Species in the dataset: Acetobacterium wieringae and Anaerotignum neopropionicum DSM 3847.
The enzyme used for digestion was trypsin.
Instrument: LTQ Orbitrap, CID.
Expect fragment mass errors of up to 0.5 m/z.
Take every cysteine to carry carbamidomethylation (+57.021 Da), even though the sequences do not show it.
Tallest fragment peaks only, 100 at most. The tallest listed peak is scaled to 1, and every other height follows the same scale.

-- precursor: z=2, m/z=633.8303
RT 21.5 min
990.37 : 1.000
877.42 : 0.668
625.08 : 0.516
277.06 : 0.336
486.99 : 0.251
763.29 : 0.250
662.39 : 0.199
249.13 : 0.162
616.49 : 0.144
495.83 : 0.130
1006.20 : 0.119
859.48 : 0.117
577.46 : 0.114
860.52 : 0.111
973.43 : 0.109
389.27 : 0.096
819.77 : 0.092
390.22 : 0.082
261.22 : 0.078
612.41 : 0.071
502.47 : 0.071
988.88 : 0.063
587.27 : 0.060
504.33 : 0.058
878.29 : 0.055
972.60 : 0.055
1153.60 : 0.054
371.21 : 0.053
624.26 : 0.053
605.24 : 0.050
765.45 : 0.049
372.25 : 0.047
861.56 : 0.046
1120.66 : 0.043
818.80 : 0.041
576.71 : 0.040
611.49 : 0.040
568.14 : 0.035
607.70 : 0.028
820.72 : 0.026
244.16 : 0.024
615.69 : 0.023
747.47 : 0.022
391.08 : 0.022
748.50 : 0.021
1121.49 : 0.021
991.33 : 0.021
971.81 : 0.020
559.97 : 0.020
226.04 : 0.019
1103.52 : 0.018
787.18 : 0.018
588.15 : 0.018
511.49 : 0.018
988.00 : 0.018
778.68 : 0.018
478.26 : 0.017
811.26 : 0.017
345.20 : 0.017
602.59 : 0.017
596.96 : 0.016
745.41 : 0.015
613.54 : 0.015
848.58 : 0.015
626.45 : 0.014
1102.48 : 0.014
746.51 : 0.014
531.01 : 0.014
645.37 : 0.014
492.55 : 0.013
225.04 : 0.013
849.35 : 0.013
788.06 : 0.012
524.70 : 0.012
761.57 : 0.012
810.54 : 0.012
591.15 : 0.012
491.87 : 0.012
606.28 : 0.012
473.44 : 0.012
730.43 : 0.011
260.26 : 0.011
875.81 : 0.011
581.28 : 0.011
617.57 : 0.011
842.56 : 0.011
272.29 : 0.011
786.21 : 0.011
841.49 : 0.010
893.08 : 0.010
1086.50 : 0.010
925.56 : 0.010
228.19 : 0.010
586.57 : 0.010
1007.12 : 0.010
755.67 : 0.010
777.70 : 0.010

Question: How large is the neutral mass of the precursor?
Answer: 1265.646 Da, obtained as 2 × (m/z − 1.00728).

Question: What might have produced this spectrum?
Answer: IYINTCLQNK
How sure: 99%

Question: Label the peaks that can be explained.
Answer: y2-NH3 = 244.16, a2 = 249.13, y2 = 261.22, b2 = 277.06, y3-H2O = 371.21, y3 = 389.27, y8-H2O^2 or b4-NH3 = 486.99, y8^2 = 495.83, y4 = 502.47, b4 = 504.33, y9^2 = 577.46, b5-H2O = 587.27, b5-H2O M+1 = 588.15, b5 = 605.24, b5 M+1 = 606.28, precursor-H2O^2 = 625.08, y5 = 662.39, b6-H2O = 747.47, y6 = 763.29, b6 = 765.45, y7-H2O = 859.48, y7 = 877.42, y8-H2O = 972.60, y8-NH3 = 973.43, y8 = 990.37, y8 M+1 = 991.33, b8 = 1006.20, b8 M+1 = 1007.12, b9 = 1120.66, b9 M+1 = 1121.49, y9 = 1153.60